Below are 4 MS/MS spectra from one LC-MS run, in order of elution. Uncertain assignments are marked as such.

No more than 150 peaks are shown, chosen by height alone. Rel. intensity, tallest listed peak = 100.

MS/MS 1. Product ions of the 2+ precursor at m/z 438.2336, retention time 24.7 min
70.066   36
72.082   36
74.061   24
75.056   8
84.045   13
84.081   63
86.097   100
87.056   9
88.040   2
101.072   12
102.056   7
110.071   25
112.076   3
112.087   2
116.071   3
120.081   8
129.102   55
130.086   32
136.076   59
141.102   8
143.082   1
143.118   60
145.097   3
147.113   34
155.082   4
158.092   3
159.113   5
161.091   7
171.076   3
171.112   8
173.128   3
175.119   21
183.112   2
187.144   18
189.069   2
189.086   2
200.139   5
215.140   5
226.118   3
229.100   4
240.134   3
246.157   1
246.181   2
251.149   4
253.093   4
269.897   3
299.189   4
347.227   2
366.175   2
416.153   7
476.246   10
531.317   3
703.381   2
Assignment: unidentified

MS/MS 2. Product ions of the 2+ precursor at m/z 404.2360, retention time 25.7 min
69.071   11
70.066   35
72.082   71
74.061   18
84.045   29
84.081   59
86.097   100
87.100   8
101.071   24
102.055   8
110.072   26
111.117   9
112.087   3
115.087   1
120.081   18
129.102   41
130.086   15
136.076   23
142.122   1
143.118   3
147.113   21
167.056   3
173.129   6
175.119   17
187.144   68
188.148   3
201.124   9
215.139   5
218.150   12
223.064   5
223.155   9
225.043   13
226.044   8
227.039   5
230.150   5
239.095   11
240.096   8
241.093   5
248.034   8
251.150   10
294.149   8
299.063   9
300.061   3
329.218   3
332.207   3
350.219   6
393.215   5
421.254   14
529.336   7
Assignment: TITVVM(ox)K [weak]
Matched peaks: L/I immonium (86.10) | V immonium (72.08) | a2 (187.14) | K-NH3 immonium (84.08) | y1-H2O (129.10) | y1 (147.11) | a1 (74.06) | y1-NH3 (130.09) | TV internal (201.12) | y2 (294.15) | L/I immonium iso1 (87.10) | y5-CH4SO (529.34) | TV-CO internal (173.13) | y3 (393.22) | b2 (215.14) | y2-CH4SO (230.15) | a2 iso1 (188.15) | y3-CH4SO (329.22)

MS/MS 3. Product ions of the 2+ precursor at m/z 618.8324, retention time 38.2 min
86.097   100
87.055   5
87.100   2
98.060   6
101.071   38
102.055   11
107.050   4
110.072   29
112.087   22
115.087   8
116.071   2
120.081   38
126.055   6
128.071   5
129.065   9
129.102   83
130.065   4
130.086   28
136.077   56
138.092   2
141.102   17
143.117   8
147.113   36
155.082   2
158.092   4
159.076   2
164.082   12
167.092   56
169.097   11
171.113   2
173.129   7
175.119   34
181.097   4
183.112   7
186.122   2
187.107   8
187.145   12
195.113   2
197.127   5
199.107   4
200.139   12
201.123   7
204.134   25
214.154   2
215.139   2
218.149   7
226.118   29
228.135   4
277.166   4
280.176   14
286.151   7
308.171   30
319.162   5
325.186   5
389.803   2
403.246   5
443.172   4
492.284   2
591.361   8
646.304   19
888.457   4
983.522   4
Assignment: unknown

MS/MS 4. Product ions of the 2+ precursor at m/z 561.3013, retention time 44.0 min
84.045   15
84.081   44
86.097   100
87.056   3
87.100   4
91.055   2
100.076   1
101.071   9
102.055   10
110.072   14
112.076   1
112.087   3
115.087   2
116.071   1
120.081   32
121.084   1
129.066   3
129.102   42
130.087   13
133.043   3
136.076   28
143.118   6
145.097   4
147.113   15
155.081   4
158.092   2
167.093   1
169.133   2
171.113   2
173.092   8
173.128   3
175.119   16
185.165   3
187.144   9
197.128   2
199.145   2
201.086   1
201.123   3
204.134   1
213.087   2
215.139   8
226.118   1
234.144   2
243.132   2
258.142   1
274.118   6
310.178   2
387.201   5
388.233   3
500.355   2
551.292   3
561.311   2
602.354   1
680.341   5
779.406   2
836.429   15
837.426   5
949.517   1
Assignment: none found

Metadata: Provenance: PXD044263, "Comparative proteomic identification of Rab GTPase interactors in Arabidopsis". The origin of the sample is Arabidopsis thaliana. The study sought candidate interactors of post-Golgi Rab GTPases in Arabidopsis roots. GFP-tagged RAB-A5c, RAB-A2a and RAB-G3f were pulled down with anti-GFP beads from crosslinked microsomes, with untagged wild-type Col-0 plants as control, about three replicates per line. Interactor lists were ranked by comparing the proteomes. Recorded for this sample: strain: Col-0; material: roots; treatment: naphthyl acetic acid; dose: 5 µM; time: 3 days after treatment (17 days growth); medium: 0.3x Murashige and Skoog, 1% sucrose, liquid; extract: anti-GFP co-immunoprecipitation of crosslinked microsomes. Digestion was done with trypsin. Instrument | Q Exactive.